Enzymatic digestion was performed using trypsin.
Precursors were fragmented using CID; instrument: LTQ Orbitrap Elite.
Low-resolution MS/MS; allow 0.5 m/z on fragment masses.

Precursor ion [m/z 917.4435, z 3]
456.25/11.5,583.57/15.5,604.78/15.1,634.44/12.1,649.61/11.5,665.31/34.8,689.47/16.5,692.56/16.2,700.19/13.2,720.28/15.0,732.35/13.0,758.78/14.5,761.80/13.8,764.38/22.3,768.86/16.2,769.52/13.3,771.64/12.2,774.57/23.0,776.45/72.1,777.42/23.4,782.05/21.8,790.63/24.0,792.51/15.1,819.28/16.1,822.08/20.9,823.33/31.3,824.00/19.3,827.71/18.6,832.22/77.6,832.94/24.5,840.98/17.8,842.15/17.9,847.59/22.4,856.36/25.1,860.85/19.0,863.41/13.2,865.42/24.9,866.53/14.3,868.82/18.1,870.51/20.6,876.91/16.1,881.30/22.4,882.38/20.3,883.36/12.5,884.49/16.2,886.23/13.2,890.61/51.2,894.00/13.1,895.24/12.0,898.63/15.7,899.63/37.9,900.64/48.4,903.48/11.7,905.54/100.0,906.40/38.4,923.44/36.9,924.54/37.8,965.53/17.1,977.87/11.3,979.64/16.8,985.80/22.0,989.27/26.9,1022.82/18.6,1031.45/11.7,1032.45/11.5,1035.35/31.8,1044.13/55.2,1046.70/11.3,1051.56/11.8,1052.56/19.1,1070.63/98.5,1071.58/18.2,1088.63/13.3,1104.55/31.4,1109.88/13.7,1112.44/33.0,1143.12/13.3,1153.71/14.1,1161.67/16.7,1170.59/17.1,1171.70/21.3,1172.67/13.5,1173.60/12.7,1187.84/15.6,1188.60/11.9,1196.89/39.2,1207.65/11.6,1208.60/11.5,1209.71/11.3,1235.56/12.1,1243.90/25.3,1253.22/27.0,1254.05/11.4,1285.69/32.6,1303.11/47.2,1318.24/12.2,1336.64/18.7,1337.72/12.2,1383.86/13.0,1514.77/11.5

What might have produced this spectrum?
* [Gln->pyro-Glu]-QTTDVHVTKVDEENTFFSSNEIVK - secure

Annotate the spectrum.
665.31: b6; 689.47: y6; 764.38: b7; 776.45: y7; 777.42: y7 iso1; 790.63: b14^2; 840.98: b15^2; 865.42: b8; 866.53: b8 iso1; 905.54: b16-18^2 or y8-18; 923.44: y8; 965.53: a9; 1031.45: b18^2; 1052.56: y9-18; 1070.63: y9; 1071.58: y9 iso1; 1112.44: y19^2; 1161.67: y20^2; 1171.70: y10; 1172.67: y10 iso1; 1196.89: b21^2; 1207.65: b11; 1253.22: b22^2; 1285.69: y11; 1336.64: b12; 1337.72: b12 iso1

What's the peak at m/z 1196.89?
The peak at m/z 1196.89 belongs to b21^2, i.e. the first 21 residues (QTTDVHVTKVDEENTFFSSNE), charge 2+.